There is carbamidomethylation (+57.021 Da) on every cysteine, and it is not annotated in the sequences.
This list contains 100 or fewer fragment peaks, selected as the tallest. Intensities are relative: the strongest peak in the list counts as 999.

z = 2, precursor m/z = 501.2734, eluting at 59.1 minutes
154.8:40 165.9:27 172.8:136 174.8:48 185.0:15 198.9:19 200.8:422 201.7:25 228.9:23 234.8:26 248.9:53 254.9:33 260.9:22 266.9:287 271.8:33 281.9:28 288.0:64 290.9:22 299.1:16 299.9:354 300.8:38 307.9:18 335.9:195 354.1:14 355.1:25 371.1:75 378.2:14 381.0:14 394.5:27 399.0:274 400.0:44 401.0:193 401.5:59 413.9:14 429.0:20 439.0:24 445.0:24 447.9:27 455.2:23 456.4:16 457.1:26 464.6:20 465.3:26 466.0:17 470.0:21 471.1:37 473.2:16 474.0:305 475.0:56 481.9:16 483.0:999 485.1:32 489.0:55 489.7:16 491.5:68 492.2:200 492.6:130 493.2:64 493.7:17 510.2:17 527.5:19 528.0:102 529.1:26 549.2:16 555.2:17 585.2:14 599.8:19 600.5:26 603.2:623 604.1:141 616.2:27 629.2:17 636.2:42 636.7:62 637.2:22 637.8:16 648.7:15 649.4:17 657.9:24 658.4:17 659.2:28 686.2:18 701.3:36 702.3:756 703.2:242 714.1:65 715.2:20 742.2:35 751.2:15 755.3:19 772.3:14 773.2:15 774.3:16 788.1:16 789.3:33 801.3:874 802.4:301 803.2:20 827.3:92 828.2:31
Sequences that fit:
1) AEVVEWLR - 99%
Precursor mass error: -1.9 ppm | Share of listed intensity explained: 62% | Cleavages seen: 6 of 7 | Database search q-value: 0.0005 | Measured neutral mass: 1000.532 Da | Order not shown by the fragments: A1-E2
Interpreted peaks: 172.8 a2, 174.8 y1, 200.8 b2, 281.9 b3-18, 288.0 y2, 299.9 b3, 371.1 a4, 399.0 b4, 400.0 b4+i, 401.0 y6^2, 474.0 y3, 475.0 y3+i, 492.2 p-18^2, 528.0 b5, 529.1 b5+i, 603.2 y4, 604.1 y4+i, 702.3 y5, 703.2 y5+i, 714.1 b6, 715.2 b6+i, 801.3 y6, 802.4 y6+i, 827.3 b7, 828.2 b7+i

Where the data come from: Sample from Rhizobium cf. leguminosarum. The sample: material: whole cell lysate; treatment: sulfoquinovose. Enzymatic digestion was performed using trypsin. Note that the data were acquired on LTQ Orbitrap Elite with CID fragmentation. Fragment tolerance: 0.5 m/z.